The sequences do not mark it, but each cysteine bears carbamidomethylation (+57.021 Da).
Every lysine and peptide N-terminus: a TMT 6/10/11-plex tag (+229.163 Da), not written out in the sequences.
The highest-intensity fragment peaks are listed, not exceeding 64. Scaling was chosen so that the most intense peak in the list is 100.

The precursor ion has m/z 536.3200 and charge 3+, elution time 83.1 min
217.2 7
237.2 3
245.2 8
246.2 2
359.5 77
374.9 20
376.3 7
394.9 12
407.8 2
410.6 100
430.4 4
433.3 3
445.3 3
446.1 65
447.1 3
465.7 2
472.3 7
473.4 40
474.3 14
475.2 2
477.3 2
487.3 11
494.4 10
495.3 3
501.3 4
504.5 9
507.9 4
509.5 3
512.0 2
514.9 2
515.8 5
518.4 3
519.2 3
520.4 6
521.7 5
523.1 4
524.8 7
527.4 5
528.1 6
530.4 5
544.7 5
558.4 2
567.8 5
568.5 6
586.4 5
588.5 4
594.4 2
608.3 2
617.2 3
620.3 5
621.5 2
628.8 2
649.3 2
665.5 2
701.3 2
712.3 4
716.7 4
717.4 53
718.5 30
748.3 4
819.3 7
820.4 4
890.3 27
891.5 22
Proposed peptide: AYQGVAAPFPK
Estimated probability: 0.90
Modified residues: only the fixed ones
Theoretical neutral mass: 1605.9285 Da
Precursor error: +6.0 ppm
Cleavages seen: 7 of 10
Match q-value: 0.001
Observed mass: 1605.938 Da
Peak identities: y4^2 359.5; b5^2 374.9; y1 376.3; y5^2 394.9; b6^2 410.6; y6^2 430.4; b7^2 446.1; y2 473.4; y2+i 474.3; b8^2 494.4; y3 620.3; y3+i 621.5; b4 649.3; y4 717.4; y4+i 718.5; b5 748.3; b6 819.3; b6+i 820.4; b7 890.3

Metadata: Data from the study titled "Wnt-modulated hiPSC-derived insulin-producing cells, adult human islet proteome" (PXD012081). Sample: Homo sapiens. Sample conditions: run type: fraction series; material: hiPSC-derived pancreatic endocrine cells and adult pancreatic islets (mixed in TMT pool); extract: basic pH reversed-phase peptide fraction. Proteins were proteolysed with trypsin. MS2 spectra: CID, acquired on Orbitrap Fusion. Low-resolution MS/MS; allow 0.5 m/z on fragment masses.